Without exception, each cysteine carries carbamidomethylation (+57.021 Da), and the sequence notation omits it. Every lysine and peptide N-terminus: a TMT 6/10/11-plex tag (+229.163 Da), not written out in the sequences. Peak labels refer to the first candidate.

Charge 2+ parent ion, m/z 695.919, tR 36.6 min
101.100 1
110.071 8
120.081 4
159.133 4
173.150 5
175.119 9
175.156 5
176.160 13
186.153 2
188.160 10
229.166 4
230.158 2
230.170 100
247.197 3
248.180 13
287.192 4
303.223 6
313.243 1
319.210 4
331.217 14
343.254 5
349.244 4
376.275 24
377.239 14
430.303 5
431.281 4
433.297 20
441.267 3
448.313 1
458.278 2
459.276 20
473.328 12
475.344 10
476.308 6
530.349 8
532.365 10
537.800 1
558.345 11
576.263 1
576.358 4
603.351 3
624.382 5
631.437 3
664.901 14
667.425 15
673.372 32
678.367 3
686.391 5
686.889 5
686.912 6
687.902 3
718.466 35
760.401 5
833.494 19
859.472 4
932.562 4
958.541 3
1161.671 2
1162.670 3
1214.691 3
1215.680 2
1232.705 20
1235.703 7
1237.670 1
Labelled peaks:
- y1 +K, 376.275
- y2 +G, 433.297
- y3 +V, 532.365
- y4 +V, 631.437
- y5 +S, 718.466
- y6 +N(deam), 833.494
- y7 +V, 932.562
- b1 +T, 331.217
- b2 +Q, 459.276
- b3 +V, 558.345
- b4 +N(deam), 673.372
- b5 +S, 760.401
- b6 +V, 859.472
- b7 +V, 958.541
- b2-H2O, 441.267
- a1, 303.223
- a2, 431.281
- a3, 530.349
- parent-H2O²⁺, 686.912
- cleaved tag, 230.170
Plausible peptides:
1. TQVN(deam)SVVGK	0.99
Formula: C55[13C]8H109N13[15N]2O19 | Theoretical neutral mass: 1389.8233 Da | Share of listed intensity explained: 57% | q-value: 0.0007 | Protein: Reticulon (RTN1, I3KW57) | Organism: Oreochromis niloticus | Neutral mass: 1389.823 Da | Order not shown by the fragments: none

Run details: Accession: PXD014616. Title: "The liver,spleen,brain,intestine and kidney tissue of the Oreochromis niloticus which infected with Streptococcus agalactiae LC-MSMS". The specimen is from Oreochromis niloticus niloticus. The sample: fraction: 10. Peptides were produced with trypsin as the protease. The instrument in this experiment was Q Exactive; ions were fragmented by HCD.